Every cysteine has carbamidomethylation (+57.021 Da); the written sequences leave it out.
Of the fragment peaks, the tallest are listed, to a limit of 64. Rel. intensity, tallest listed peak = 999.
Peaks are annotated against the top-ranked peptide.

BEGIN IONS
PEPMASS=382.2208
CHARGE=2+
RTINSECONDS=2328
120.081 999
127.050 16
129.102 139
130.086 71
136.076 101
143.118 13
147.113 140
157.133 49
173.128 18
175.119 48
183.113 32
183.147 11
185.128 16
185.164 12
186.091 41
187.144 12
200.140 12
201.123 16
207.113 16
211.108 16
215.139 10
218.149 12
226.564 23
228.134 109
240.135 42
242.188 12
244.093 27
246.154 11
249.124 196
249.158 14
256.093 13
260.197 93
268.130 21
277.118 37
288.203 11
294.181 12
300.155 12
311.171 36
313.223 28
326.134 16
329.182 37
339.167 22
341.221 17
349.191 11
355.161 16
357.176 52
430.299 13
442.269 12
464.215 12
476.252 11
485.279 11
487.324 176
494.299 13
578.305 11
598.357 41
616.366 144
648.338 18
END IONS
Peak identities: 120.08: immonium F, 129.10: y1-H2O, 130.09: y1-NH3, 147.11: y1, 228.13: int. GGL, 242.19: y2-H2O, 244.09: int. EGG, 249.12: a2, 260.20: y2, 277.12: b2, 341.22: int. GGLI, 357.18: int. EGGL, 430.30: y4, 487.32: y5, 598.36: y6-H2O, 616.37: y6
Best candidate: FEGGLIK (99%)
PTMs: none | Error: -0.7 ppm | Explained intensity: 72% | Cleavages seen: 5 of 6 | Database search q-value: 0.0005 | Taxon: Fervidobacterium pennivorans | Neutral mass: 762.427 Da | Residues whose order the peaks leave open: G4-L5

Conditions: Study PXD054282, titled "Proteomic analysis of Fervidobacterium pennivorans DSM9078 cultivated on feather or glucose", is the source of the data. Sample species: Fervidobacterium pennivorans DSM 9078. Conditions of this sample: strain: DSM 9078; genome: CP003260. Digest: trypsin. The instrument used was Orbitrap Exploris 480.